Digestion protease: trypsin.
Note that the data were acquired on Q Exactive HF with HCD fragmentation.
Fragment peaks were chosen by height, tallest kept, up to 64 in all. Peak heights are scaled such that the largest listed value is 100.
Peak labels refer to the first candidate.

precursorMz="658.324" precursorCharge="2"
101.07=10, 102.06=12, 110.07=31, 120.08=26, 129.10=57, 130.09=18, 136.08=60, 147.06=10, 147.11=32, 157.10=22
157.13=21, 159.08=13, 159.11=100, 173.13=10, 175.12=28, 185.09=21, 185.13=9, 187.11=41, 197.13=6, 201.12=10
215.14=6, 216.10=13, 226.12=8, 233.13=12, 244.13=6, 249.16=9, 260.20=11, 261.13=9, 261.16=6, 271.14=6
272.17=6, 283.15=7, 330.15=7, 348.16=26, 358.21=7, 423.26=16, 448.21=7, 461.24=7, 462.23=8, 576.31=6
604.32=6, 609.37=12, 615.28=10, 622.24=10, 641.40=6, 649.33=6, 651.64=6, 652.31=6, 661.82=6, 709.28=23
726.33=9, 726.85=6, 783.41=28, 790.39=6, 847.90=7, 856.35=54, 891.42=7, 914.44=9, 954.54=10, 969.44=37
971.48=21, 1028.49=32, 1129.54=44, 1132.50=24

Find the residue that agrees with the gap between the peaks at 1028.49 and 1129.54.
The match is threonine (T): gap 101.05, residue mass 101.05.

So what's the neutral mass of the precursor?
1314.633 Da, from (m/z − 1.00728) × 2.

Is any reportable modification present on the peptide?
Yes. Modification entry: propionamide on C7.

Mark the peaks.
147.11 (y1 +K) | 260.20 (y2 +L) | 423.26 (y3 +Y) | 609.37 (y5 +SV) | 783.41 (y6 +C(pam)) | 914.44 (y7 +M) | 971.48 (y8 +G) | 1028.49 (y9 +G) | 1129.54 (y10 +T) | 187.11 (b2 +SV) | 129.10 (y1-H2O) | 130.09 (y1-NH3) | 159.11 (a2) | 216.10 (internal-TGG) | 136.08 (immonium Y)

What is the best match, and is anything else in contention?
SVTGGMC(pam)SVYLK (prob. 0.90)

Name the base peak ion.
That's a2 at m/z 159.11, in other words the first 2 residues (SV), charge 1+, minus CO.

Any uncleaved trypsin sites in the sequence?
No missed cleavages.

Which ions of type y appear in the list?
y1, y2, y3, y5, y6, y7, y8, y9 and y10.

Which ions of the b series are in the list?
b2.